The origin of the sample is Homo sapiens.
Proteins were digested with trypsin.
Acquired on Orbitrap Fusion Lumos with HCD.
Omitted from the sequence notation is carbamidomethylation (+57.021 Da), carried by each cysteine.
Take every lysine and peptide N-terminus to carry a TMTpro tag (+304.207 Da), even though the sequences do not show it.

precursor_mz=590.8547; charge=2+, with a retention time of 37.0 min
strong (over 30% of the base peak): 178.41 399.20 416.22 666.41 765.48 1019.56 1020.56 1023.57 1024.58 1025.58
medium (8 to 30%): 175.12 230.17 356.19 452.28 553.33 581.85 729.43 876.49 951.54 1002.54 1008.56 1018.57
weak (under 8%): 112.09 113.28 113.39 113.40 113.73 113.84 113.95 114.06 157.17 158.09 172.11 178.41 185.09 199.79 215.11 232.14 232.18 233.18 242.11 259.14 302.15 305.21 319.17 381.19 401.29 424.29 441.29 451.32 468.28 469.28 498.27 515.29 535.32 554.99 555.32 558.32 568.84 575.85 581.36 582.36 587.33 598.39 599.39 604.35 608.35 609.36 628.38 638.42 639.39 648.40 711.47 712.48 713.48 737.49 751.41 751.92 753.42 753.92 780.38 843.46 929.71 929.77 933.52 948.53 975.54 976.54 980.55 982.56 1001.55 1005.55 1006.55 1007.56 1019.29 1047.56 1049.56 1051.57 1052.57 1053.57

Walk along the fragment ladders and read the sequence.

A precursor at m/z 590.8547 with charge 2+ means a neutral mass of 1179.695 Da.

With water plus a proton (19.018) as the starting point, the y ladder from the C-terminus reads:
y1 175.12: +156.10 = R
y2 232.14: +57.02 = G
y3 319.17: +87.03 = S
y4 416.22: +97.05 = P
y5 515.29: +99.07 = V
y6 628.38: +113.09 = L/I
y7 729.43: +101.05 = T
From the final y ion to the whole peptide (MH+): 451.27 = F with the terminal +304.21

From a start of one proton (1.007), the b ions read from the N-terminal end:
b1 452.28: +451.27 = F with the terminal +304.21
b2 553.33: +101.05 = T
b3 666.41: +113.08 = L/I
b4 765.48: +99.07 = V

The sequence assigned to this spectrum is FTLVPSGR, and its computed mass is 1179.694 Da. The steps do not tell L from I, so the letters chosen there are not shown by the ladders.

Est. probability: 0.99
Ion assignments:
  175.12 y1 +R
  232.14 y2 +G
  319.17 y3 +S
  416.22 y4 +P
  515.29 y5 +V
  628.38 y6 +L
  729.43 y7 +T
  452.28 b1 +F
  553.33 b2 +T
  666.41 b3 +L
  765.48 b4 +V
  158.09 y1-17
  215.11 y2-17
  302.15 y3-17
  399.20 y4-17
  498.27 y5-17
  535.32 b2-18
  648.40 b3-18
  424.29 a1
  638.42 a3
  737.49 a4
  581.85 p-18(2+)
  242.11 internal PSG
  112.09 imm. R-17
  305.21 intact tag